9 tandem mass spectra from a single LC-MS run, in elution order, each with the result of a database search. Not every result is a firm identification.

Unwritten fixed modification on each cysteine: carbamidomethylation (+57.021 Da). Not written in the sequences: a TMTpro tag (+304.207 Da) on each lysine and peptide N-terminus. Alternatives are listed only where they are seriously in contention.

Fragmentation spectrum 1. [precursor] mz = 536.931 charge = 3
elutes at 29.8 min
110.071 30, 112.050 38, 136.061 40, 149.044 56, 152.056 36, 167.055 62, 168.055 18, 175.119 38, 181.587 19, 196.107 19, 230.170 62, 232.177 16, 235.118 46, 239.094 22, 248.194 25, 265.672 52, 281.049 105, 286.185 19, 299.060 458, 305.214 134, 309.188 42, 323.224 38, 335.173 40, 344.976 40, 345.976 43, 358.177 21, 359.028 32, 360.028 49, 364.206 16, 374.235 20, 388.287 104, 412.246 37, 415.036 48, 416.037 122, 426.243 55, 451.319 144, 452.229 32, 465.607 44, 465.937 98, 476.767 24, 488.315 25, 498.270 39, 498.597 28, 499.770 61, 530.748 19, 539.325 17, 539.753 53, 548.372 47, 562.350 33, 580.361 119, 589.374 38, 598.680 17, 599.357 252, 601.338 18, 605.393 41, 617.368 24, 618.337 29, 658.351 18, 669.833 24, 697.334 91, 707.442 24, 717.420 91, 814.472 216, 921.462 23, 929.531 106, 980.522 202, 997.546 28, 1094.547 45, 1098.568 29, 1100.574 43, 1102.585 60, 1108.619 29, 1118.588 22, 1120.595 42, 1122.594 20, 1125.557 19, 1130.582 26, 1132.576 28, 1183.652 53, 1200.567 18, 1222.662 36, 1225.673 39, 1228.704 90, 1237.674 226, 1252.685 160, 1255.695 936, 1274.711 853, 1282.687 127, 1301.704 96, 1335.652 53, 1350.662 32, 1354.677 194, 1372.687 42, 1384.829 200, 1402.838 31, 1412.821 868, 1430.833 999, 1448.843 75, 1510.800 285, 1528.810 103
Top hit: S[Phospho]RS[Phospho]PHEK (confidence 90%)
Peak identities: immonium H (110.071), b2-H3PO4 2+ (265.672), intact tag (305.214), y1 (451.319), b6-H3PO4 2+ (530.748), y2-H2O (562.350), y2 (580.361), b3-H3PO4 (697.334), y3 (717.420), y4 (814.472)

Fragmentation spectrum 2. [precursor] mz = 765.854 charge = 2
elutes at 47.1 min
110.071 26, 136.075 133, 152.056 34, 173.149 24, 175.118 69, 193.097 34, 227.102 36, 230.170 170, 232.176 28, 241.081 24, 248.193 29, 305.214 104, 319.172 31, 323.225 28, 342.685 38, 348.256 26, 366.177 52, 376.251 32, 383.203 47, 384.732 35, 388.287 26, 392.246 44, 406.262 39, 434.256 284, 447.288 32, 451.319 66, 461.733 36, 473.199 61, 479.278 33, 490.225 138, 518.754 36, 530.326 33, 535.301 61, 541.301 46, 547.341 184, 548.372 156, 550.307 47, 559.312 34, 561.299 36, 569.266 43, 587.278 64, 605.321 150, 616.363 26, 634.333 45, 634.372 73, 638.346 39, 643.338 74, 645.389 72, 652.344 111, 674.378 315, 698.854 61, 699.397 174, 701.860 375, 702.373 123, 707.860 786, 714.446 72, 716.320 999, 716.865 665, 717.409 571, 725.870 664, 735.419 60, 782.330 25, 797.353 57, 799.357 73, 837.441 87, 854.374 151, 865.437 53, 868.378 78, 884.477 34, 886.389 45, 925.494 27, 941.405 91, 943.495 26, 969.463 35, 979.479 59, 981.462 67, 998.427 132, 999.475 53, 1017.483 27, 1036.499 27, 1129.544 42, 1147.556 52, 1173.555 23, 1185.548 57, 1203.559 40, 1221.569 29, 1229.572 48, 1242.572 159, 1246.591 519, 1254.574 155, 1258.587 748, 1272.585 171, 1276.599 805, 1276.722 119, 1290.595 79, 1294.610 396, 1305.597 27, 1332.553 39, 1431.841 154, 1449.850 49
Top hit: ELST[Phospho]PERGEE (confidence 98%)
Peak identities: intact tag (305.214), int PER (383.203), a1 (406.262), b1 (434.256), y4-NH3 (473.199), y4 (490.225), b2 (547.341), b7-H3PO4 2+ (550.307), int PERGE (569.266), b3-H2O (616.363), b3 (634.372), b9-H3PO4 2+ (643.338), y6 (716.320), parent-H3PO4 2+ (716.865), b4-H3PO4 (717.409), y7-H3PO4 (799.357), y8-H3PO4 (886.389), y9-H3PO4 (999.475)

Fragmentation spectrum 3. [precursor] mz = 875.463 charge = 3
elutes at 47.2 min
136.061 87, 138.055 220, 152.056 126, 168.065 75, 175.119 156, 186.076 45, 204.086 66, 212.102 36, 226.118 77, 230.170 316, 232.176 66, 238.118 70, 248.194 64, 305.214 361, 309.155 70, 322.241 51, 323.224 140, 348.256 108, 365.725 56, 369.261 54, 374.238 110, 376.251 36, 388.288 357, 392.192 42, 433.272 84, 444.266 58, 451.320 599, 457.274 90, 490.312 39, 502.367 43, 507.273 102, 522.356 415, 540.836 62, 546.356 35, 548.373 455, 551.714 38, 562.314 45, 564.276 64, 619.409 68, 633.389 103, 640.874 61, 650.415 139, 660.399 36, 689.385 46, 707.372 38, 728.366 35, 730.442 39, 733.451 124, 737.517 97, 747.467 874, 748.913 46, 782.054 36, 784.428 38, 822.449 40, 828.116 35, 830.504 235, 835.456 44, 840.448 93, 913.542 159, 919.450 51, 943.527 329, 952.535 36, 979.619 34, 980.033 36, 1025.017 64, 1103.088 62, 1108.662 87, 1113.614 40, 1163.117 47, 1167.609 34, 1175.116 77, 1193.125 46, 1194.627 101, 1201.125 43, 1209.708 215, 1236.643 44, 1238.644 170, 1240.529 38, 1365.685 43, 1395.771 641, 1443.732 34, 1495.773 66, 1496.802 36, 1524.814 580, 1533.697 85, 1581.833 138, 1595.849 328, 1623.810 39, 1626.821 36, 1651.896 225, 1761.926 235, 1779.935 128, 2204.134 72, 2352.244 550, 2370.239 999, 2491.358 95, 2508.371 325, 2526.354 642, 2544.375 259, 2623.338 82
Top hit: KQNETADEATT[Phospho]PQAK (confidence 95%)
Peak identities: intact tag (305.214), y4-NH3 2+ (365.725), b1 2+ (369.261), y4 2+ (374.238), y1 (451.320), b3 2+ (490.312), y2 (522.356), y3-NH3 (633.389), b6 2+ (640.874), y3 (650.415), b7-H2O 2+ (689.385), y4-NH3 (730.442), b1 (737.517), y4 (747.467), y5-H3PO4 (830.504), b3 (979.619), b4 (1108.662), b5 (1209.708), b7 (1395.771), b8 (1524.814), b9 (1595.849), b11-H3PO4 (1779.935)

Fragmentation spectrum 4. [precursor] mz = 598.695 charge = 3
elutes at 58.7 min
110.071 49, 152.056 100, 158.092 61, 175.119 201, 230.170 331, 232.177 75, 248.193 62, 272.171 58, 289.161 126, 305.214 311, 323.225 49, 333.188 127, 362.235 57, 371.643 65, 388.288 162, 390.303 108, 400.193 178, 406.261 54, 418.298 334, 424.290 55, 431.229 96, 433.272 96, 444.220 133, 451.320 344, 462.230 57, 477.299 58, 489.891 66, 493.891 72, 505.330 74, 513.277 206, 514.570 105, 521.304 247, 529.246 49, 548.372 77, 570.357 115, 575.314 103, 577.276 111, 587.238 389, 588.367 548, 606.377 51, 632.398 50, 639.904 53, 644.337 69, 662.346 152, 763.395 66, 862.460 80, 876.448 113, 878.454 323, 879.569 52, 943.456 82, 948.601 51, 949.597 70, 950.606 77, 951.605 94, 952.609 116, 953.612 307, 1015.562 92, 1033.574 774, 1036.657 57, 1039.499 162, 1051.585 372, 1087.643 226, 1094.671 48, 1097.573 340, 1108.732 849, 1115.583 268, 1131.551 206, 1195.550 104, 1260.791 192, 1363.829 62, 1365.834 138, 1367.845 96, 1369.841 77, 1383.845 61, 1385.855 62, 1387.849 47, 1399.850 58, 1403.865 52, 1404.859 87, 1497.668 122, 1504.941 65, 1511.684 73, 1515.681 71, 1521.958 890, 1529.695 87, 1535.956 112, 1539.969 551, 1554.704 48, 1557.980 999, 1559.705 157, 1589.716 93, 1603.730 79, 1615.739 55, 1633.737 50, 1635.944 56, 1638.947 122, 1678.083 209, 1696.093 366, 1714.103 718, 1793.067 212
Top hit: LST[Phospho]PQKK (confidence 90%)
Peak identities: intact tag (305.214), a1 (390.303), b1 (418.298), y1 (451.320), b2 (505.330), b3-H3PO4 (588.367), y6-H3PO4 2+ (639.904), y4 (1108.732)

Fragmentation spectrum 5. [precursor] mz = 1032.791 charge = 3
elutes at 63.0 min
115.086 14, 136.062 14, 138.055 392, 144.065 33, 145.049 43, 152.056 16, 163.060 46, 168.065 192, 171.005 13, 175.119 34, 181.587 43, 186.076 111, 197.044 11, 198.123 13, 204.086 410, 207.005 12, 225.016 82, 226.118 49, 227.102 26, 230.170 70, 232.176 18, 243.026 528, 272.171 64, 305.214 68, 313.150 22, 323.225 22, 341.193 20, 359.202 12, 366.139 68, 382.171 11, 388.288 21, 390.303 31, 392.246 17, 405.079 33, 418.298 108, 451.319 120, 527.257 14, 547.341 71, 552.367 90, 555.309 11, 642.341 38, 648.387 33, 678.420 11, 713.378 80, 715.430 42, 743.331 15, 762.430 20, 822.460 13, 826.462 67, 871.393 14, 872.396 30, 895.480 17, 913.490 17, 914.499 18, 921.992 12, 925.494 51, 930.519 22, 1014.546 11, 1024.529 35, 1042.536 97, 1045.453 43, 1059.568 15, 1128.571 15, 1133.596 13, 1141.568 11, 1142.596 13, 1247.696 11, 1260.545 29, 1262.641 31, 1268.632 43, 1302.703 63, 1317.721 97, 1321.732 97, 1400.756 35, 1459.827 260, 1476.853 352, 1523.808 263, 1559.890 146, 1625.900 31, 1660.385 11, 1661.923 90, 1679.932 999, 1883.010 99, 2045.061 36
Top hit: SYSALSEPEPQSSASQSSGASEADS[Phospho]PR (confidence 55%) or SYSALSEPEPQSSASQSSGAS[Phospho]EADSPR (confidence 30%)
The peaks do not settle the modification site.
Peak identities, taking the likeliest candidate: y1 (175.119), y2 (272.171), intact tag (305.214), y3-H3PO4 (341.193), b1 (392.246), y5-H3PO4 (527.257), b2 (555.309), b3 (642.341), b4 (713.378), y7-H3PO4 (743.331), b5 (826.462), y9-H3PO4 (871.393), b6-H2O (895.480), b6 (913.490), b6 M+1 (914.499), a7 (1014.546), b7-H2O (1024.529), b7 (1042.536), y11-H3PO4 (1045.453), y13-H3PO4 (1260.545), b9 (1268.632)

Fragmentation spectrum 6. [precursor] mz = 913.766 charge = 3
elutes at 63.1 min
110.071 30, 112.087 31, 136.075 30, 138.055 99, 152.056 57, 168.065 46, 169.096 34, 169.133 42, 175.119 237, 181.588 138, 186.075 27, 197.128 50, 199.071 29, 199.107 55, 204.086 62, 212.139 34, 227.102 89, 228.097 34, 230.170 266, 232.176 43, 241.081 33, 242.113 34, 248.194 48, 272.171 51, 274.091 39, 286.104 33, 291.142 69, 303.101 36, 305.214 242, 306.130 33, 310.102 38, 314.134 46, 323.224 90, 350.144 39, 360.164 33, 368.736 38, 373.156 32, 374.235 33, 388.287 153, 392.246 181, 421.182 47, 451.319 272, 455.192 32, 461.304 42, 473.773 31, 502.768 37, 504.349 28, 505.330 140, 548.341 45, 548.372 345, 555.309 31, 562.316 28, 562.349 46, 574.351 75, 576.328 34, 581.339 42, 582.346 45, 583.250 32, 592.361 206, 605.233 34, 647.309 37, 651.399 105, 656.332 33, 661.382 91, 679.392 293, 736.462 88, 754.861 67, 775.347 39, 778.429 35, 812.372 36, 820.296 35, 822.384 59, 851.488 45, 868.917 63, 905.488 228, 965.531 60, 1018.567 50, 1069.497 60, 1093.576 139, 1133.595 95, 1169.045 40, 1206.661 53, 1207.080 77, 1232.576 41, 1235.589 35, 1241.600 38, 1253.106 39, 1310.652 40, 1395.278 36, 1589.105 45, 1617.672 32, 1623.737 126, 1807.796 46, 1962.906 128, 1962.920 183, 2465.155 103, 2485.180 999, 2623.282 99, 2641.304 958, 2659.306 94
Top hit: SLSSPELDS[Phospho]ESEENDKER (confidence 95%)
Peak identities: immonium R-NH3 (112.087), y1 (175.119), intact tag (305.214), int SPE (314.134), y3 2+ (368.736), b1 (392.246), b2 (505.330), b3-H2O (574.351), b3 (592.361), y8-NH3 2+ (647.309), a4 (651.399), b4-H2O (661.382), b4 (679.392), y3 (736.462), y10-H3PO4 2+ (754.861), y11-H3PO4 2+ (812.372), y4 (851.488), y12-H3PO4 2+ (868.917), b6 (905.488), y5 (965.531), b7 (1018.567), b8 (1133.595), y8 (1310.652), y11-H3PO4 (1623.737), y14-H3PO4 (1962.920)

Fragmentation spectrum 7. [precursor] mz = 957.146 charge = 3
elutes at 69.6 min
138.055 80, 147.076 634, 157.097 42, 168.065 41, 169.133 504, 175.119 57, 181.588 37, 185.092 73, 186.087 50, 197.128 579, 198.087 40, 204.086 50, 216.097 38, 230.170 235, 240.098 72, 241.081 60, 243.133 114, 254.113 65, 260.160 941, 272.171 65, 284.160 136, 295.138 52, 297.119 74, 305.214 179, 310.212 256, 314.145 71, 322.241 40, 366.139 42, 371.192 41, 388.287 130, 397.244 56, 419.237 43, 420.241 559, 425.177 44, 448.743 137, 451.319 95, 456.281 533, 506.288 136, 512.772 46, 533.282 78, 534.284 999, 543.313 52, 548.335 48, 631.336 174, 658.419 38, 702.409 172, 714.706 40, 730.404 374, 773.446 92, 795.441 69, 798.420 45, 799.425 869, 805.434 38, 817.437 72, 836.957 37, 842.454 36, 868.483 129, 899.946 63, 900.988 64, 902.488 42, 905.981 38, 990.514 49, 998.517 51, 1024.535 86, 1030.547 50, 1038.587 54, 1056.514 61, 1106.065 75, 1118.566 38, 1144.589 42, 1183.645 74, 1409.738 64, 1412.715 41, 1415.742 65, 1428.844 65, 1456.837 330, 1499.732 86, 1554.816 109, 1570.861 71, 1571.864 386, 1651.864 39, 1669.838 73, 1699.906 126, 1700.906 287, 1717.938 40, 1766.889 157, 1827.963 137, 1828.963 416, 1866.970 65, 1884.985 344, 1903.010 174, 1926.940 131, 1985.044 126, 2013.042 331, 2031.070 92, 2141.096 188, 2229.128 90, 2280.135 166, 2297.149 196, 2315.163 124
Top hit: DNPVS[Phospho]PQKDEQGQQSSPVLQ (confidence 99%)
Peak identities: y1 (147.076), int SP-CO (157.097), int PV-CO (169.133), int SP (185.092), int QG (186.087), int PV (197.128), int QS-H2O (198.087), int QS (216.097), y2-NH3 (243.133), y2 (260.160), int SPV (284.160), intact tag (305.214), int PVL (310.212), int QGQ (314.145), int SSPV (371.192), int SPVL (397.244), b1 (420.241), y4 (456.281), a2 (506.288), b2 (534.284), y5 (543.313), int KD (548.335), b3 (631.336), int PQK (658.419), a4 (702.409), b4 (730.404), int PQKD (773.446), b5-H3PO4 (799.425), int QKDE (805.434), b10 2+ (899.946), int PQKDE (902.488), b7-H3PO4 (1024.535), int PQKDEQ (1030.547), b13 2+ (1056.514), b8-H3PO4 (1456.837), b8 (1554.816), b9-H3PO4 (1571.864), b9 (1669.838), b10-H3PO4 (1700.906), b11-H3PO4 (1828.963), b11 (1926.940), y17-H3PO4 (2141.096), b15-H3PO4 (2229.128)

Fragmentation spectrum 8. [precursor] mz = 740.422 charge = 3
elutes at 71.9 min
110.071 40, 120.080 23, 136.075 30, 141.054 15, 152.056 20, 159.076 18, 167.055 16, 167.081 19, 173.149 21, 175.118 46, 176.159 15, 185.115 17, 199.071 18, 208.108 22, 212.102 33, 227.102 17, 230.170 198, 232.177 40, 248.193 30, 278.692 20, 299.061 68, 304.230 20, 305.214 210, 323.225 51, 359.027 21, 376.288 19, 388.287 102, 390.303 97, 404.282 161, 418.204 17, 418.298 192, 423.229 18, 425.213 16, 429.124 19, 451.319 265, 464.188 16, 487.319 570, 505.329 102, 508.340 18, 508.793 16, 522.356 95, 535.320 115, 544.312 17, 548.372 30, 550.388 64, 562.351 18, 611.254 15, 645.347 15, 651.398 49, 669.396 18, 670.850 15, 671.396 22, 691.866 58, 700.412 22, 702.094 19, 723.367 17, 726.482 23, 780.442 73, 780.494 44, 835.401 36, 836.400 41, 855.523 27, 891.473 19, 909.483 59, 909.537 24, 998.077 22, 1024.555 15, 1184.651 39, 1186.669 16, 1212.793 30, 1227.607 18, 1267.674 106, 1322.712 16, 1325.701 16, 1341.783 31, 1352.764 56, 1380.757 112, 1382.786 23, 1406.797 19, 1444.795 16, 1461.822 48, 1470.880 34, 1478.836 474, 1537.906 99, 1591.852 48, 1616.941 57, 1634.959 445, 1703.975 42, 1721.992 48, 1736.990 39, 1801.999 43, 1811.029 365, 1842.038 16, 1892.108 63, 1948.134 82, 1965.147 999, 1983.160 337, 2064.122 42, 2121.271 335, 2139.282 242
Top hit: IS[Phospho]PPVKEEEAK (confidence 99%)
Peak identities: intact tag (305.214), a1 (390.303), b1 (418.298), y1 (451.319), b2-H3PO4 (487.319), y2-NH3 (505.329), y2 (522.356), y3 (651.398), y6 2+ (671.396), int PPVK (726.482), y4 (780.442), b5-H3PO4 (780.494), int PPVKE (855.523), y5-H2O (891.473), y5 (909.483), b6-H3PO4 (1212.793), y6 (1341.783), b8-H3PO4 (1470.880), y8 (1537.906), y9-H2O (1616.941), y9 (1634.959), y10-H3PO4 (1703.975)

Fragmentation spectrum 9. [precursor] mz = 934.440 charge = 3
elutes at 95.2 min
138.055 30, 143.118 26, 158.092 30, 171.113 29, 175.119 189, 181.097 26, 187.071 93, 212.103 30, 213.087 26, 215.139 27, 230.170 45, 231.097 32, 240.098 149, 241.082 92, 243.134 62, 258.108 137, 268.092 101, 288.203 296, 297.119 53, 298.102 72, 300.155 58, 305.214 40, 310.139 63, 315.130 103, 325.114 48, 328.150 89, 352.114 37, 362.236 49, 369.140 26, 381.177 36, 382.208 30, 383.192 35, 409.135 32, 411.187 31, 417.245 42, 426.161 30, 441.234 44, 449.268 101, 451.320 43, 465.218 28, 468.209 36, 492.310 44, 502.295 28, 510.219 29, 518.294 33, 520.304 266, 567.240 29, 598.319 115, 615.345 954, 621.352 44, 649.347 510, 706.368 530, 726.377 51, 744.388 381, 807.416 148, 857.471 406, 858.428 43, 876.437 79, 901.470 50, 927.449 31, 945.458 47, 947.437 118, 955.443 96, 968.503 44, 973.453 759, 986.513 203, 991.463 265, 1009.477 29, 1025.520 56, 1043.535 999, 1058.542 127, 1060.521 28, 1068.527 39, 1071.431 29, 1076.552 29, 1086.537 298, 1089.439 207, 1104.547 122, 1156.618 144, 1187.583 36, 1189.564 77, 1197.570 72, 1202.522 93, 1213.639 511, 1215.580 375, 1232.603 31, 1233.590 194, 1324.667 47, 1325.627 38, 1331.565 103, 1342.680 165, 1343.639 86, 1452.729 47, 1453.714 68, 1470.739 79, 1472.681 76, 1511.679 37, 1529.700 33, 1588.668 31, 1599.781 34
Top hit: GSAEGTS[Phospho]DLEQEGLGEIEPTEIR (confidence 95%)
Peak identities: int GL-CO (143.118), y1-NH3 (158.092), int GL (171.113), y1 (175.119), int EG (187.071), int TE-H2O (213.087), int LE-CO (215.139), int TE (231.097), int EQ-H2O (240.098), int LE (243.134), int EQ (258.108), y2 (288.203), int QEG-H2O (297.119), int EGL (300.155), intact tag (305.214), int EPT-H2O (310.139), int QEG (315.130), int EPT (328.150), b1 (362.236), y3 (417.245), int IEPT (441.234), b2 (449.268), a3 (492.310), b3-H2O (502.295), y4 (518.294), b3 (520.304), y5-NH3 (598.319), y5 (615.345), a4 (621.352), b4 (649.347), b5 (706.368), y6-H2O (726.377), y6 (744.388), b6 (807.416), y7 (857.471), b7-H3PO4 (876.437), y8-H2O (968.503), y8 (986.513), b8-H3PO4 (991.463), y9-H2O (1025.520), y9 (1043.535), b8-H2O (1071.431), b8 (1089.439), b9-H3PO4 (1104.547), y10 (1156.618), b9 (1202.522), y11 (1213.639), b10-H3PO4 (1233.590), y12-H2O (1324.667), b10 (1331.565), y12 (1342.680), y13-H2O (1452.729), y13-NH3 (1453.714), y13 (1470.739), b12 (1588.668), y14 (1599.781)

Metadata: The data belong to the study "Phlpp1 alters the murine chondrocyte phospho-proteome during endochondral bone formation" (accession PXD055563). Organism(s): Mus musculus. Sample details: material: chondrocytes; extract: phosphopeptide enriched (Fe-NTA); fraction: 11. The protein sample was treated with trypsin for digestion. These spectra were measured on Orbitrap Fusion Lumos.